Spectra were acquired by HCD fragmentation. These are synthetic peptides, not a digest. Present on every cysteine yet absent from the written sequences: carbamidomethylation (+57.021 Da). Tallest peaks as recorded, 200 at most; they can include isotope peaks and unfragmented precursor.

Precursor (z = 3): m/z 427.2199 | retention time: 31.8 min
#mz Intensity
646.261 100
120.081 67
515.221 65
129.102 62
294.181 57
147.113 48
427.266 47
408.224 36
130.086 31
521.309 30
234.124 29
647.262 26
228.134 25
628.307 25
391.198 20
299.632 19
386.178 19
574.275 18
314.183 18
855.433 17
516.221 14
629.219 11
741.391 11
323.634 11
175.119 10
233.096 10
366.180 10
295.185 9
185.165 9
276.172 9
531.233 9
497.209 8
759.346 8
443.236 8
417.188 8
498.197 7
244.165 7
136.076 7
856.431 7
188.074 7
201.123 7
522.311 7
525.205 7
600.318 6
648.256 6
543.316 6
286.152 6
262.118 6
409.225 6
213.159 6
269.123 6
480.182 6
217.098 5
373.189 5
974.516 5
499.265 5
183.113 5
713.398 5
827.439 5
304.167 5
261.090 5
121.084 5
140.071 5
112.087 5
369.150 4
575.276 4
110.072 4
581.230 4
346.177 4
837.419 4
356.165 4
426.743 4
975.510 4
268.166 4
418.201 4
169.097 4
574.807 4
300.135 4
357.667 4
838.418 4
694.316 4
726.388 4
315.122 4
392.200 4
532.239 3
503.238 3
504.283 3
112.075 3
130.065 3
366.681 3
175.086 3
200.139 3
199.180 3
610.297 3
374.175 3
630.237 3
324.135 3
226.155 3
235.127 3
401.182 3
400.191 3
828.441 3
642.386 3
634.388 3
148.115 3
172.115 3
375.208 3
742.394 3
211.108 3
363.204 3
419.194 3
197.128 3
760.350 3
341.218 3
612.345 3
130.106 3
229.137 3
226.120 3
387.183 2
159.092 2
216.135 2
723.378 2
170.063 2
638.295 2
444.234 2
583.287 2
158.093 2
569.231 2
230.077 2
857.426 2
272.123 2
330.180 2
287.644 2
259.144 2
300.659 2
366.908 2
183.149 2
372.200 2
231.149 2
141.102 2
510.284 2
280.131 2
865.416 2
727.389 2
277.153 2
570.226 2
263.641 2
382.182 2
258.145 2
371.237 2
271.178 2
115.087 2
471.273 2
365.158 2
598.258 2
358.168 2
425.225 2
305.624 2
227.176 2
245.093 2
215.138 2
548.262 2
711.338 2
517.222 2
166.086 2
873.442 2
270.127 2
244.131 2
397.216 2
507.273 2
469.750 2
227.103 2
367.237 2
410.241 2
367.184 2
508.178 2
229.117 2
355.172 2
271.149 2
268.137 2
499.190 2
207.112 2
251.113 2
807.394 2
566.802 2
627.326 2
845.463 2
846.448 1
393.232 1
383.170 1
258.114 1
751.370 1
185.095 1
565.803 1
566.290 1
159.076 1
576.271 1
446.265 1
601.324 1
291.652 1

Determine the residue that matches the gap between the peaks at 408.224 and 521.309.
Gap: 113.085 | Match: leucine or isoleucine (L/I) | Residue mass: 113.084

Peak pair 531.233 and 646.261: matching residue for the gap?
They sit 115.028 apart, and that matches aspartate (D) (residue mass 115.027).

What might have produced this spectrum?
MERNDIINFK, firm

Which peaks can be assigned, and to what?
ion	m/z
y1	147.113
y2	294.181
y3	408.224
y4	521.309
y5	634.388
y6^2	375.208
y8^2	510.284
y9^2	574.807
b2	261.090
b3	417.188
b4	531.233
b5	646.261
b5^2	323.634
b6	759.346
y1-H2O	129.102
y1-NH3	130.086
y2-H2O	276.172
y2-NH3	277.153
y3-NH3	391.198
y4-NH3	504.283
y9-H2O^2	565.803
y9-NH3^2	566.290
b5-NH3^2	315.122
a2	233.096
a4	503.238
int II-CO	199.180
int IN-CO	200.139
int DI-CO	201.123
int II	227.176
int IN	228.134
int DI	229.117
int ND	230.077
int NF-CO	234.124
int NF	262.118
int RN	271.149
int ER	286.152
int IIN	341.218
int ERN-H2O	382.182
int RND	386.178
int ERN	400.191
int RNDI	499.265
int ERND	515.221
imm(R-NH3)	112.087
imm(F)	120.081
imm(F) isotope	121.084
y1-H2O isotope	130.106
y1 isotope	148.115
int IN isotope	229.137
int NF-CO isotope	235.127
y2 isotope	295.185
b5^2 isotope	324.135
int RND isotope	387.183
y3-NH3 isotope	392.200
y3 isotope	409.225
int ERND isotope	516.221
int ERND 2nd isotope	517.222
y4 isotope	522.311
b4 isotope	532.239
b5 isotope	647.262
b6 isotope	760.350